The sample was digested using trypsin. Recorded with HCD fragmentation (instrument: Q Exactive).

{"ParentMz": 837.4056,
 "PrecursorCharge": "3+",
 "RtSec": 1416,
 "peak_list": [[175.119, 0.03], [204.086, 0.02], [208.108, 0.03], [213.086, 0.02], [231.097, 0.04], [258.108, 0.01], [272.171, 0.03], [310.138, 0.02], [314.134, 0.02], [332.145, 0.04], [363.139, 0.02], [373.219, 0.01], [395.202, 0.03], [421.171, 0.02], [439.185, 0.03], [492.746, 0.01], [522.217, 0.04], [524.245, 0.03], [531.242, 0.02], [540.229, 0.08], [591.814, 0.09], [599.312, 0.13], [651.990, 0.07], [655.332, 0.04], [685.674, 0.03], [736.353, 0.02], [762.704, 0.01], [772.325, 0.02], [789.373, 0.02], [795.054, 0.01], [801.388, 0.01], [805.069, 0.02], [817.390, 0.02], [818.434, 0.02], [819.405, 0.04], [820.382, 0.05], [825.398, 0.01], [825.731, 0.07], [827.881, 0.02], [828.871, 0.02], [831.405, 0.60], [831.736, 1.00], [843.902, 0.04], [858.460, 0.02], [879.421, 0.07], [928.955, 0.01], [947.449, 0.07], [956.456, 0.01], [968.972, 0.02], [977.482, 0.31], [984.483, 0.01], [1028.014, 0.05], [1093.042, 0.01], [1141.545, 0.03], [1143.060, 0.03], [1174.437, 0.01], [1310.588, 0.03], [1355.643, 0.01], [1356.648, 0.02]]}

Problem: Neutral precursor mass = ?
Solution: Evaluating 3 × (m/z − 1.00728) gives 2509.195 Da.

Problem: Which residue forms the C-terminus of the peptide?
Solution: R, that is, arginine.

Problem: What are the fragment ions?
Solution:
175.119: y1
272.171: y2
373.219: y3
599.312: y5
591.814: y10^2
736.353: y13^2
843.902: y15^2
879.421: y16^2
928.955: y17^2
977.482: y18^2
1028.014: y19^2
1143.060: y21^2
956.456: b18^2
968.972: y18-NH3^2
208.108: b2-H2O
310.138: b3-NH3
439.185: b4-NH3
540.229: b5-NH3
1310.588: b13-H2O
947.449: b18-H2O^2
831.405: prec-H2O^3
831.736: prec-NH3^3
213.086: int(DP)
231.097: int(TE)
314.134: int(TET-H2O)
332.145: int(TET)

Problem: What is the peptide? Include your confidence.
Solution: QPTETPVASQSSDKPSRDPETPR - secure

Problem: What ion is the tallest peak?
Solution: Peak at m/z 831.736, assigned prec-NH3^3: the whole peptide after loss of ammonia.

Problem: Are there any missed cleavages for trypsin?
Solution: Cleavage did not occur after R17; the total is 1.

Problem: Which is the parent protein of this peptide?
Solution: Cell division cycle-associated protein 3 (CDCA3, Q99618), residues 157 to 179.